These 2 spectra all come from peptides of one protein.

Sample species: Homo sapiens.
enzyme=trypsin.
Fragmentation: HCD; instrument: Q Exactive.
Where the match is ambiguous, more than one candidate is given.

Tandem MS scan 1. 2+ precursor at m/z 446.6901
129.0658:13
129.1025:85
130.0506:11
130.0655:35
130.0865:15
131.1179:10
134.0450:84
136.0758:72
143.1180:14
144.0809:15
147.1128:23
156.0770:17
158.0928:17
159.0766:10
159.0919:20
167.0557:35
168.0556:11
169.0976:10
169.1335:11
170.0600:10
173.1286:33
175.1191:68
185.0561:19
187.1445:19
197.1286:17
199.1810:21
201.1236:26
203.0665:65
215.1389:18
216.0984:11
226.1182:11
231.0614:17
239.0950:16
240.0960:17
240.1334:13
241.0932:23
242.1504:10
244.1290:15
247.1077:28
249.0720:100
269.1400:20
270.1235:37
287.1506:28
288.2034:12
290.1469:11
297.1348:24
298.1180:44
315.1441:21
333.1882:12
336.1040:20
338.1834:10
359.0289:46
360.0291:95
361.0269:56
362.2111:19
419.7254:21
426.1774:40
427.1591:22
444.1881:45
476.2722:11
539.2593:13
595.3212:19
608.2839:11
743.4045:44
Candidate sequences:
1. QWEISDD | 98%
Marked peaks:
129.0658:13 [unassigned]
129.1025:85 [unassigned]
130.0506:11 [unassigned]
130.0655:35 [unassigned]
130.0865:15 [unassigned]
131.1179:10 [unassigned]
134.0450:84 [y1]
136.0758:72 [unassigned]
143.1180:14 [unassigned]
144.0809:15 [unassigned]
147.1128:23 [unassigned]
156.0770:17 [unassigned]
158.0928:17 [unassigned]
159.0766:10 [unassigned]
159.0919:20 [Imm-W]
167.0557:35 [unassigned]
168.0556:11 [unassigned]
169.0976:10 [unassigned]
169.1335:11 [unassigned]
170.0600:10 [unassigned]
173.1286:33 [unassigned]
175.1191:68 [unassigned]
185.0561:19 [unassigned]
187.1445:19 [unassigned]
197.1286:17 [unassigned]
199.1810:21 [unassigned]
201.1236:26 [unassigned]
203.0665:65 [unassigned]
215.1389:18 [unassigned]
216.0984:11 [unassigned]
226.1182:11 [unassigned]
231.0614:17 [y2-H2O]
239.0950:16 [unassigned]
240.0960:17 [unassigned]
240.1334:13 [unassigned]
241.0932:23 [unassigned]
242.1504:10 [unassigned]
244.1290:15 [unassigned]
247.1077:28 [unassigned]
249.0720:100 [y2]
269.1400:20 [unassigned]
270.1235:37 [unassigned]
287.1506:28 [a2]
288.2034:12 [unassigned]
290.1469:11 [unassigned]
297.1348:24 [b2-H2O]
298.1180:44 [b2-NH3]
315.1441:21 [b2]
333.1882:12 [unassigned]
336.1040:20 [y3]
338.1834:10 [unassigned]
359.0289:46 [unassigned]
360.0291:95 [unassigned]
361.0269:56 [unassigned]
362.2111:19 [unassigned]
419.7254:21 [unassigned]
426.1774:40 [b3-H2O]
427.1591:22 [b3-NH3]
444.1881:45 [b3]
476.2722:11 [unassigned]
539.2593:13 [b4-H2O]
595.3212:19 [unassigned]
608.2839:11 [unassigned]
743.4045:44 [unassigned]

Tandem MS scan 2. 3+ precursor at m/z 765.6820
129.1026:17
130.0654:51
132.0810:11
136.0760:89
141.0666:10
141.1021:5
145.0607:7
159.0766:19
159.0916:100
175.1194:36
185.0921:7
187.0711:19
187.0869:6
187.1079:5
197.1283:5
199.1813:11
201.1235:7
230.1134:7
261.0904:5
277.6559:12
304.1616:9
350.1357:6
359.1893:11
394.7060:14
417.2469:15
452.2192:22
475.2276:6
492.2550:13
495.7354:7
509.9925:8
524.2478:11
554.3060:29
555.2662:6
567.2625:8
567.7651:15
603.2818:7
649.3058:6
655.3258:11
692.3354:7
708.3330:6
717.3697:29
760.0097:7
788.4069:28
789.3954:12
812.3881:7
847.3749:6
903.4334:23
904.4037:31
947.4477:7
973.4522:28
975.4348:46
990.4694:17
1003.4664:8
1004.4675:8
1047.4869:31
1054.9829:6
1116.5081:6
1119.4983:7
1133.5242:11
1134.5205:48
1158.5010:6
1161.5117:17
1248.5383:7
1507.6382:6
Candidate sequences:
1. GEYPRWDAWSGSN[Deamidated]AYHIER | 99%
Marked peaks:
129.1026:17 [unassigned]
130.0654:51 [unassigned]
132.0810:11 [unassigned]
136.0760:89 [Imm-Y]
141.0666:10 [unassigned]
141.1021:5 [unassigned]
145.0607:7 [SG internal]
159.0766:19 [a2]
159.0916:100 [Imm-W]
175.1194:36 [y1]
185.0921:7 [unassigned]
187.0711:19 [b2]
187.0869:6 [unassigned]
187.1079:5 [unassigned]
197.1283:5 [unassigned]
199.1813:11 [unassigned]
201.1235:7 [unassigned]
230.1134:7 [unassigned]
261.0904:5 [unassigned]
277.6559:12 [y4 2+]
304.1616:9 [y2]
350.1357:6 [b3]
359.1893:11 [y5 2+]
394.7060:14 [y6 2+]
417.2469:15 [y3]
452.2192:22 [y7 2+]
475.2276:6 [unassigned]
492.2550:13 [unassigned]
495.7354:7 [y8 2+]
509.9925:8 [unassigned]
524.2478:11 [y9 2+]
554.3060:29 [y4]
555.2662:6 [PRWD internal]
567.2625:8 [unassigned]
567.7651:15 [y10 2+]
603.2818:7 [unassigned]
649.3058:6 [y16 3+]
655.3258:11 [unassigned]
692.3354:7 [unassigned]
708.3330:6 [unassigned]
717.3697:29 [y5]
760.0097:7 [p-NH3 3+]
788.4069:28 [y6]
789.3954:12 [unassigned]
812.3881:7 [PRWDAW internal]
847.3749:6 [unassigned]
903.4334:23 [y7]
904.4037:31 [b7]
947.4477:7 [unassigned]
973.4522:28 [y16 2+]
975.4348:46 [b8]
990.4694:17 [y8]
1003.4664:8 [unassigned]
1004.4675:8 [unassigned]
1047.4869:31 [y9]
1054.9829:6 [y17 2+]
1116.5081:6 [y10-H2O]
1119.4983:7 [y18 2+]
1133.5242:11 [a9]
1134.5205:48 [y10]
1158.5010:6 [unassigned]
1161.5117:17 [b9]
1248.5383:7 [b10]
1507.6382:6 [b13]

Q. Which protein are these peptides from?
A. Beta-crystallin A3 (CRYBA1, P05813).

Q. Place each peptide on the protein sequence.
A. GEYPRWDAWSGSNAYHIER (91-109), QWEISDD (138-144).

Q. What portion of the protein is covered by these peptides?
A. Out of 215 residues, 26; that is 12%.